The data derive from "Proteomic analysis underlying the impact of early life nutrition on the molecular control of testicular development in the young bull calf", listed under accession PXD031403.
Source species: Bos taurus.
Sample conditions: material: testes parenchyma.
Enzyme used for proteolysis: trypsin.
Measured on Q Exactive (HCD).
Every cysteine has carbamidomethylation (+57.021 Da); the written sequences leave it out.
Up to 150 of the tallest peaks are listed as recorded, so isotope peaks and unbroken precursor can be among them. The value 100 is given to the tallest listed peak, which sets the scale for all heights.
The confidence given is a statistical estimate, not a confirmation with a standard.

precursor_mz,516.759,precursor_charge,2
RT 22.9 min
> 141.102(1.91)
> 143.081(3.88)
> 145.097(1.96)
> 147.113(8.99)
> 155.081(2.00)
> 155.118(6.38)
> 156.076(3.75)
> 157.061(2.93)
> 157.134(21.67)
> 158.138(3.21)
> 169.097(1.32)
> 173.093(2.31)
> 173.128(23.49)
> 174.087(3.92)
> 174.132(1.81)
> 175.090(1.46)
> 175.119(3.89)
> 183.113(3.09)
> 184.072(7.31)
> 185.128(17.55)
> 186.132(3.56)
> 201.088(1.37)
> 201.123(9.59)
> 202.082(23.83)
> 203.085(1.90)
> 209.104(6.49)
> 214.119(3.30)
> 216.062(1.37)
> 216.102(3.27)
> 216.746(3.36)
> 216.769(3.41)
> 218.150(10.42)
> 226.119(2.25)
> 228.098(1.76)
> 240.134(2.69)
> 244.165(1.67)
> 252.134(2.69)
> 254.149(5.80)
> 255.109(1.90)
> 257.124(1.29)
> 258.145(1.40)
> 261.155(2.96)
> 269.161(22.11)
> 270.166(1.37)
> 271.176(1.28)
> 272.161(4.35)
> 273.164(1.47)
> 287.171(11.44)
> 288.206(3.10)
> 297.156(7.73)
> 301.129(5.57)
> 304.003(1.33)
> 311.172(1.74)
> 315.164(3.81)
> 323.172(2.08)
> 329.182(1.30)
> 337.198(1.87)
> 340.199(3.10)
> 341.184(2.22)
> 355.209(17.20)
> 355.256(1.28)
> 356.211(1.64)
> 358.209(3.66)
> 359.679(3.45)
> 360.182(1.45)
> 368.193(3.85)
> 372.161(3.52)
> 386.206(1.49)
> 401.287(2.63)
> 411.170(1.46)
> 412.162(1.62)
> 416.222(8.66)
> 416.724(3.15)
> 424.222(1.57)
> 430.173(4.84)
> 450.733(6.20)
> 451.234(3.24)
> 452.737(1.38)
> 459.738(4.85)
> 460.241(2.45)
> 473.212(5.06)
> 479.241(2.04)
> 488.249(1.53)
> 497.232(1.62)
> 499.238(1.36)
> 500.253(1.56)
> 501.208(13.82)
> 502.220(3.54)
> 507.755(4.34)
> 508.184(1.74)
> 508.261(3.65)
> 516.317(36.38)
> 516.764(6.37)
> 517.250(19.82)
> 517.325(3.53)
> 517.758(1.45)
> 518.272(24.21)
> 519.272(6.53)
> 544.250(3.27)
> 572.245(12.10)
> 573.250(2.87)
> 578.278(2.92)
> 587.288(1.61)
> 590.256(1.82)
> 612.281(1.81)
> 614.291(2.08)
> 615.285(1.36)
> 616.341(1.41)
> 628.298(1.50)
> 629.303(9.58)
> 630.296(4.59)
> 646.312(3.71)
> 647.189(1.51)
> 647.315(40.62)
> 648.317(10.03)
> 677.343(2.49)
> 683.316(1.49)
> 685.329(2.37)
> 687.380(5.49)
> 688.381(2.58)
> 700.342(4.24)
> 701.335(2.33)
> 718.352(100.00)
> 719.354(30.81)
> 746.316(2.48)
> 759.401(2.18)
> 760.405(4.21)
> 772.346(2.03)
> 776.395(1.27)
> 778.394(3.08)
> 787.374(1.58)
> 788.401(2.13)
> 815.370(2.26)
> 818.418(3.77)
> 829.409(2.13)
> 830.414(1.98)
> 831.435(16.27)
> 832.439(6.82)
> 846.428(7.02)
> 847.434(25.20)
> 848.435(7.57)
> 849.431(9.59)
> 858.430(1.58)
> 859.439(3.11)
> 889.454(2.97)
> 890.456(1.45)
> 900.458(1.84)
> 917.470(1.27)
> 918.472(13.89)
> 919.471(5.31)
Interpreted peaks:
m/z 147.113: y1
m/z 218.150: y2
m/z 355.209: y3
m/z 647.315: y5
m/z 718.352: y6
m/z 359.679: y6++
m/z 831.435: y7
m/z 416.222: y7++
m/z 918.472: y8
m/z 459.738: y8++
m/z 488.249: y9++
m/z 202.082: b3
m/z 315.164: b4
m/z 386.206: b5
m/z 815.370: b8
m/z 201.123: y2-NH3
m/z 337.198: y3-H2O
m/z 629.303: y5-H2O
m/z 700.342: y6-H2O
m/z 900.458: y8-H2O
m/z 450.733: y8-H2O++
m/z 479.241: y9-H2O++
m/z 184.072: b3-H2O
m/z 297.156: b4-H2O
m/z 368.193: b5-H2O
m/z 497.232: b6-H2O
m/z 174.087: a3
m/z 287.171: a4
m/z 358.209: a5
m/z 787.374: a8
m/z 507.755: precursor-H2O++
m/z 157.134: int. LA-CO
m/z 173.093: int. AE-CO
m/z 185.128: int. LA
m/z 201.088: int. AE
m/z 209.104: int. HA
m/z 240.134: int. GSL-H2O
m/z 254.149: int. SLA-H2O
m/z 258.145: int. GSL
m/z 272.161: int. SLA
m/z 301.129: int. YH
m/z 329.182: int. GSLA
m/z 412.162: int. EYH-H2O
m/z 430.173: int. EYH
m/z 501.208: int. AEYH
m/z 158.138: int. LA-CO isotope
m/z 186.132: int. LA isotope
m/z 203.085: b3 isotope
m/z 273.164: int. SLA isotope
m/z 356.211: y3 isotope
m/z 360.182: y6++ isotope
m/z 416.724: y7++ isotope
m/z 451.234: y8-H2O++ isotope
m/z 460.241: y8++ isotope
m/z 508.261: precursor-H2O++ isotope
m/z 648.317: y5 isotope
m/z 719.354: y6 isotope
m/z 832.439: y7 isotope
m/z 919.471: y8 isotope
Peptide: GGSLAEYHAK, 0.99
Formula: C45H69N13O15
Calculated monoisotopic mass: 1031.5036 Da
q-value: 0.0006
Species: Bos taurus
Measured neutral mass: 1031.503 Da
Termini: one end was not made by the enzyme